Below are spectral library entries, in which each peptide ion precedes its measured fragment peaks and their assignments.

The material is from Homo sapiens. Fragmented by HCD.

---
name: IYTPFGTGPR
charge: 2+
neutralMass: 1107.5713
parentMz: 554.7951
mzs: [119.050, 120.082, 136.076, 153.103, 171.114, 175.120, 181.098, 192.103, 199.109, 202.087, 209.093, 212.140, 217.135, 219.114, 225.124, 237.123, 243.135, 245.130, 249.161, 255.147, 265.120, 269.162, 272.173, 277.156, 282.161, 283.142, 284.141, 302.152, 308.664, 312.168, 316.167, 328.167, 329.199, 332.198, 334.178, 346.176, 366.197, 378.204, 386.194, 398.711, 407.716, 416.721, 430.243, 442.210, 469.255, 470.240, 478.257, 487.265, 489.248, 616.323, 617.313, 634.334, 644.317, 671.353, 687.359, 696.353, 713.376, 714.368, 729.376, 731.387, 770.396, 771.386, 788.409, 814.422, 832.435, 842.420, 977.489, 995.499]
intensities: [2, 4, 41, 4, 3, 2, 6, 1, 2, 1, 2, 2, 7, 1, 1, 1, 3, 3, 58, 3, 13, 1, 2, 26, 1, 1, 6, 1, 1, 3, 1, 13, 5, 2, 2, 1, 10, 7, 2, 1, 12, 2, 5, 1, 3, 3, 1, 51, 4, 2, 2, 38, 2, 1, 1, 1, 5, 4, 1, 100, 1, 2, 15, 3, 35, 7, 3, 7]
label: [null, "F immonium", "Y immonium", null, "internal TP-CO", "y1", "internal TP-H2O", null, "internal TP", null, null, null, "internal PF-CO", null, null, "internal YT-CO", null, "internal PF", "a2", "y2-NH3", "internal YT", null, "y2", "b2", null, null, null, "internal PFG", "y6-H2O(2+)", "y3-NH3", null, "internal TPF-H2O", null, null, null, "internal TPF", "y7(2+)", "b3", null, null, "y8-H2O(2+)", "y8(2+)", "y4", null, "y5-H2O", "y5-NH3", null, "y5", "y9-H2O(2+)", "y6-H2O", "y6-NH3", "y6", null, null, null, null, "y7-H2O", "y7-NH3", null, "y7", null, null, null, "y8-H2O", "y8", null, "y9-H2O", "y9"]
Match confidence: confident

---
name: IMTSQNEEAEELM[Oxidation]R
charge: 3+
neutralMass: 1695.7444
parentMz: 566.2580
mzs: [110.072, 120.081, 120.630, 124.113, 125.106, 129.103, 130.050, 136.076, 155.083, 169.134, 169.145, 171.077, 173.058, 173.092, 175.120, 199.182, 201.088, 216.099, 217.138, 226.083, 227.176, 233.095, 241.083, 241.640, 244.093, 245.133, 258.157, 259.094, 294.953, 311.054, 317.146, 322.154, 330.137, 337.115, 338.163, 346.180, 371.243, 382.681, 396.035, 402.683, 415.205, 435.239, 449.687, 500.285, 542.225, 543.268, 546.271, 564.283, 586.537, 611.316, 624.280, 629.328, 657.304, 658.288, 675.314, 693.327, 700.365, 728.335, 746.362, 764.360, 786.354, 804.357, 811.395, 829.407, 875.395, 893.407, 904.443, 916.372, 1022.444, 1542.515]
intensities: [4, 4, 3, 3, 3, 5, 5, 5, 5, 51, 4, 5, 3, 18, 37, 22, 27, 15, 67, 14, 8, 4, 23, 6, 22, 43, 8, 7, 6, 5, 4, 39, 5, 7, 5, 18, 20, 4, 5, 7, 8, 52, 6, 58, 7, 7, 6, 94, 5, 6, 5, 57, 6, 10, 33, 80, 90, 5, 9, 100, 5, 23, 6, 33, 10, 38, 38, 6, 8, 6]
label: [null, null, null, null, null, null, null, null, null, null, null, null, null, "internal EA-CO", "y1", null, "internal EA", "internal SQ", "a2", "internal NE-H2O", null, "internal MT", "internal EE-H2O", null, "internal NE", "b2", "y2-CH4SO", "internal EE", null, null, "internal TSQ", "y2", null, null, "y5-H2O(2+)", "b3", "y3-CH4SO", "y6(2+)", null, null, "b4-H2O", "y3", null, "y4-CH4SO", null, "b5-H2O", "y4-H2O", "y4", null, null, null, "y5-CH4SO", "b6-H2O", "b6-NH3", "b6", "y5", "y6-CH4SO", null, null, "y6", "b7-H2O", "b7", null, "y7-CH4SO", "y7-H2O", "y7", null, "b8-NH3", "y8", null]
Match confidence: confident

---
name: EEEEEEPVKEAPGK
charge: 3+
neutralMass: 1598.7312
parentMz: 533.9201
mzs: [110.072, 117.161, 123.181, 126.898, 127.095, 128.099, 129.067, 129.095, 129.103, 129.319, 130.051, 130.087, 147.114, 167.056, 167.083, 169.135, 170.420, 175.119, 186.124, 195.077, 197.129, 199.073, 201.125, 204.136, 213.088, 223.073, 226.046, 227.179, 228.176, 231.099, 239.096, 241.083, 245.051, 245.078, 247.112, 259.093, 268.095, 275.209, 276.169, 286.103, 301.188, 306.672, 342.728, 352.116, 369.184, 369.234, 370.125, 372.227, 373.226, 374.276, 377.237, 388.141, 403.234, 411.750, 413.247, 420.752, 452.259, 458.259, 467.264, 468.761, 472.896, 476.269, 477.768, 485.277, 488.319, 501.272, 510.242, 515.317, 516.242, 524.288, 525.308, 542.294, 542.790, 548.299, 574.188, 588.795, 597.804, 606.810, 618.281, 629.367, 643.285, 653.324, 662.331, 671.331, 684.443, 708.834, 726.840, 805.459, 825.485, 1076.392, 1398.989, 1414.424]
intensities: [2, 1, 1, 1, 1, 2, 6, 3, 34, 2, 14, 6, 22, 3, 14, 10, 2, 3, 4, 32, 4, 3, 4, 5, 28, 3, 2, 2, 2, 30, 6, 79, 2, 4, 3, 33, 11, 6, 3, 3, 37, 3, 3, 16, 2, 3, 11, 14, 3, 3, 5, 3, 69, 19, 60, 23, 3, 15, 19, 23, 3, 100, 6, 13, 6, 6, 4, 4, 13, 4, 6, 20, 24, 3, 4, 3, 28, 23, 3, 13, 4, 13, 24, 32, 28, 4, 4, 18, 39, 4, 3, 4]
label: [null, null, null, null, null, null, null, null, "y1-H2O", null, null, "y1-NH3", "y1", null, null, "internal PV-CO", null, null, "y2-H2O", null, "internal PV", null, null, "y2", null, null, null, null, null, "a2", null, "b2-H2O", null, null, null, "b2", null, null, null, null, "y3", "y6-NH3(2+)", null, null, null, null, "b3-H2O", "y4", null, null, null, "b3", null, null, "y8(2+)", null, null, null, null, "y9-H2O(2+)", null, null, "y9(2+)", null, null, "y5", null, null, null, null, "internal PVKEA", "y10(2+)", null, null, null, null, "y11-H2O(2+)", "y11(2+)", null, "y6", null, null, "y12-H2O(2+)", "y12(2+)", null, null, "y13-H2O(2+)", null, "y8", null, null, null]
Match confidence: confident

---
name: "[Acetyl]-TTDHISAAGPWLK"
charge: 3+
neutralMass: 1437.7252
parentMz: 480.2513
mzs: [120.081, 129.102, 130.065, 130.086, 131.081, 136.075, 141.065, 143.117, 144.076, 146.060, 147.112, 155.081, 159.076, 159.091, 169.133, 173.128, 175.118, 179.081, 183.149, 185.165, 187.144, 191.081, 199.180, 211.144, 223.107, 227.174, 235.110, 235.143, 249.106, 249.159, 256.144, 260.197, 263.137, 272.174, 277.153, 284.138, 288.203, 291.652, 305.650, 310.175, 322.155, 326.697, 340.160, 341.158, 343.123, 349.166, 350.148, 354.137, 360.150, 375.678, 375.739, 376.237, 384.684, 394.641, 420.212, 423.202, 446.279, 448.229, 448.713, 452.187, 456.256, 497.208, 506.270, 515.328, 523.332, 525.284, 543.329, 549.291, 550.261, 558.283, 568.309, 570.266, 576.281, 580.307, 581.307, 593.270, 600.349, 605.837, 616.315, 652.379, 665.345, 669.332, 671.388, 691.221, 693.395, 694.396, 695.394, 710.388, 713.329, 733.329, 742.419, 782.418, 788.272, 794.467, 799.440, 811.432, 829.453, 846.424, 879.388, 896.424]
intensities: [57, 46, 15, 31, 13, 100, 5, 15, 24, 5, 49, 9, 11, 28, 4, 5, 25, 12, 14, 5, 4, 20, 50, 11, 13, 17, 33, 29, 27, 13, 14, 18, 10, 4, 5, 20, 5, 8, 14, 12, 26, 8, 40, 19, 14, 43, 44, 20, 26, 17, 4, 10, 18, 14, 4, 4, 7, 4, 30, 23, 11, 90, 15, 5, 5, 10, 16, 11, 4, 5, 11, 23, 5, 4, 11, 5, 32, 5, 5, 13, 4, 67, 38, 5, 4, 27, 38, 5, 13, 59, 29, 16, 9, 4, 8, 4, 61, 16, 4, 17]
label: [null, "y1-H2O", null, "y1-NH3", null, null, null, null, null, null, "y1", null, null, "W immonium", null, null, null, null, null, null, null, null, null, null, null, null, null, null, "b4(2+)", null, null, "y2", null, "y4(2+)", null, null, null, null, "b5(2+)", null, null, null, "b6-H2O(2+)", null, null, "b6(2+)", null, null, null, "b7-H2O(2+)", null, null, "b7(2+)", null, null, null, "y3", null, "b9(2+)", null, null, "b4", null, null, null, null, "y4", null, null, null, null, null, null, null, null, null, "y5", null, null, null, null, null, "y6", null, null, null, null, null, null, null, "y7", null, null, null, null, "y8-H2O", "y8", null, null, "b9"]
Match confidence: probable